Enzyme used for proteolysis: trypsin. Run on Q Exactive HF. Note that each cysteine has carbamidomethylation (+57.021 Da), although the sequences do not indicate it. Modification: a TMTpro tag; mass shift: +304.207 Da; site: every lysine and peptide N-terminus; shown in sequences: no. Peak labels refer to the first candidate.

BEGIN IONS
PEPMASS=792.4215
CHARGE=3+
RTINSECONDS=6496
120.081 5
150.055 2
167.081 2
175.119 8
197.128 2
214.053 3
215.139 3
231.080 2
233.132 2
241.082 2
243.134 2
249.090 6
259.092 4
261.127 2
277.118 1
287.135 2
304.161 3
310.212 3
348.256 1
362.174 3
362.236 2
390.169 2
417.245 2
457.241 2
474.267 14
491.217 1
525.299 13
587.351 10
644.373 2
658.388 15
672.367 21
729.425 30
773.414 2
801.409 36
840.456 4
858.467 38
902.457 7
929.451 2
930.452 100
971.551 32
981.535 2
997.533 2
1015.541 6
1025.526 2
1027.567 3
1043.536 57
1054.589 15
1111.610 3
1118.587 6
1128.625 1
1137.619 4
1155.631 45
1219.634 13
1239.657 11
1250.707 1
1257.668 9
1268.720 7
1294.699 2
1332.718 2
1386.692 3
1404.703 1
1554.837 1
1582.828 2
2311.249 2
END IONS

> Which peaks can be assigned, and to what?
F immonium = 120.08, y1 = 175.12, internal IT-H2O = 197.13, internal IT = 215.14, internal TM(ox)-H2O = 231.08, internal M(ox)L-CO = 233.13, internal EE-H2O = 241.08, internal EL = 243.13, internal TM(ox) = 249.09, internal EE = 259.09, internal M(ox)L = 261.13, internal FE = 277.12, y2-NH3 = 287.14, y2 = 304.16, internal ITM(ox) = 362.17, b1 = 362.24, internal M(ox)LE = 390.17, y3 = 417.25, y4-NH3 = 457.24, y4 = 474.27, internal TM(ox)LE = 491.22, b2 = 525.30, y5 = 587.35, a3 = 644.37, y6 = 658.39, b3 = 672.37, y7 = 729.43, a4 = 773.41, b4 = 801.41, y8-H2O = 840.46, y8 = 858.47, a5 = 902.46, b5 = 930.45, y9 = 971.55, a6 = 1015.54, b6-H2O = 1025.53, b6 = 1043.54, y10-CH4SO = 1054.59, y10 = 1118.59, y11-CH4SO = 1155.63, y11 = 1219.63, b8-H2O = 1239.66, b8 = 1257.67, y12-CH4SO = 1268.72, y12 = 1332.72, b9-H2O = 1386.69, b9 = 1404.70, b11-CH4SO = 1582.83

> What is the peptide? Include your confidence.
GYFEELITM(ox)LEAALGLER, very high